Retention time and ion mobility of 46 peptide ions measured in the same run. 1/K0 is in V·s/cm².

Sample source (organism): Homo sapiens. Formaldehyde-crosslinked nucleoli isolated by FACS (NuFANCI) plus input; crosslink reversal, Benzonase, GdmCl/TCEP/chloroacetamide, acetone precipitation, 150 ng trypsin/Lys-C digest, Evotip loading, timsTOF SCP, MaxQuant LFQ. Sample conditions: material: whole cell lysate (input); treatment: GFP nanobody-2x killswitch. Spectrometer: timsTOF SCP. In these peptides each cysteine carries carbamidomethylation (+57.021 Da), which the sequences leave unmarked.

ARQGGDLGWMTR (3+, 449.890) RT 26.1 min; 1/K0 = 0.725
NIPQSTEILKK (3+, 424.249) RT 22.6 min; 1/K0 = 0.715
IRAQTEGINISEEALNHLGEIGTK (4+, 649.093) RT 42.7 min; 1/K0 = 0.885
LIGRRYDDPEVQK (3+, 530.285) RT 15.8 min; 1/K0 = 0.842
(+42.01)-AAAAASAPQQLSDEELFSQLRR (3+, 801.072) RT 46.5 min; 1/K0 = 1.045
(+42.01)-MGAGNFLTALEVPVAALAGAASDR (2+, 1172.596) RT 54.0 min; 1/K0 = 1.255
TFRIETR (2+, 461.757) RT 17.7 min; 1/K0 = 0.814
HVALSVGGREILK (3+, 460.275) RT 28.1 min; 1/K0 = 0.807
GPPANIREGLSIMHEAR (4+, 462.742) RT 32.1 min; 1/K0 = 0.786
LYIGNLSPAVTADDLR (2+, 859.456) RT 44.8 min; 1/K0 = 1.119
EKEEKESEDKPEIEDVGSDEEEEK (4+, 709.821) RT 16.8 min; 1/K0 = 0.971
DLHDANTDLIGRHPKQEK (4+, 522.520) RT 16.5 min; 1/K0 = 0.797
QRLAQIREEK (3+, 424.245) RT 12.2 min; 1/K0 = 0.737
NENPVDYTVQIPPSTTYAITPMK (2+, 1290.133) RT 46.3 min; 1/K0 = 1.293
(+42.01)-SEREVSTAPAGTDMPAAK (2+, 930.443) RT 22.6 min; 1/K0 = 1.147
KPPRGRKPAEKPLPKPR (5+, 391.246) RT 10.7 min; 1/K0 = 0.716
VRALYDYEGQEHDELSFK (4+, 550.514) RT 32.6 min; 1/K0 = 0.827
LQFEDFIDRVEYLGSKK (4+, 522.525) RT 51.2 min; 1/K0 = 0.779
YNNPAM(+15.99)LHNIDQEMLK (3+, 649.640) RT 32.3 min; 1/K0 = 0.888
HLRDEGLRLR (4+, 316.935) RT 15.9 min; 1/K0 = 0.665
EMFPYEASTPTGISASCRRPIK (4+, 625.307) RT 32.4 min; 1/K0 = 0.908
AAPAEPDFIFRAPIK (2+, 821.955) RT 42.2 min; 1/K0 = 1.100
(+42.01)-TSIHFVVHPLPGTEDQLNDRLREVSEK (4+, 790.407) RT 42.4 min; 1/K0 = 1.031
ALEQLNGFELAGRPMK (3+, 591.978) RT 39.1 min; 1/K0 = 0.864
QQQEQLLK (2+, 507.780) RT 17.2 min; 1/K0 = 0.873
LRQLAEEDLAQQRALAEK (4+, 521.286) RT 26.2 min; 1/K0 = 0.817
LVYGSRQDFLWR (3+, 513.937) RT 37.2 min; 1/K0 = 0.792
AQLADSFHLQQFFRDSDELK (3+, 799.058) RT 47.1 min; 1/K0 = 1.011
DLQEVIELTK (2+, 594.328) RT 42.9 min; 1/K0 = 0.906
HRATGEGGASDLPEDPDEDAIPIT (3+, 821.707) RT 34.6 min; 1/K0 = 0.932
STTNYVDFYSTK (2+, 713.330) RT 30.9 min; 1/K0 = 0.976
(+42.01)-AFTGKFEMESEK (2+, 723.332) RT 35.5 min; 1/K0 = 1.047
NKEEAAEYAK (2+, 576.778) RT 11.1 min; 1/K0 = 0.896
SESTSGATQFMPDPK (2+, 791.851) RT 27.7 min; 1/K0 = 1.027
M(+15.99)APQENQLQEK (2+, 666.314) RT 13.1 min; 1/K0 = 0.954
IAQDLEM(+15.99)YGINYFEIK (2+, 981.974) RT 49.1 min; 1/K0 = 1.189
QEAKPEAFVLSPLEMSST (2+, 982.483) RT 48.7 min; 1/K0 = 1.169
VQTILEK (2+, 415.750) RT 19.6 min; 1/K0 = 0.762
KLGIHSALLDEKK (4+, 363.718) RT 21.0 min; 1/K0 = 0.714
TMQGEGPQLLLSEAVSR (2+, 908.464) RT 45.3 min; 1/K0 = 1.148
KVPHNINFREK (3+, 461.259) RT 14.3 min; 1/K0 = 0.743
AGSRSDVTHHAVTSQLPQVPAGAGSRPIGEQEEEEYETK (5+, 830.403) RT 28.6 min; 1/K0 = 1.071
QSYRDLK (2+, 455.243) RT 11.7 min; 1/K0 = 0.818
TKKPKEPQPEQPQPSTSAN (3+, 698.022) RT 11.7 min; 1/K0 = 0.872
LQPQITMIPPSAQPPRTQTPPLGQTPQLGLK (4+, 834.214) RT 45.6 min; 1/K0 = 1.030
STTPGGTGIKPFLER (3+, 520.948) RT 30.7 min; 1/K0 = 0.833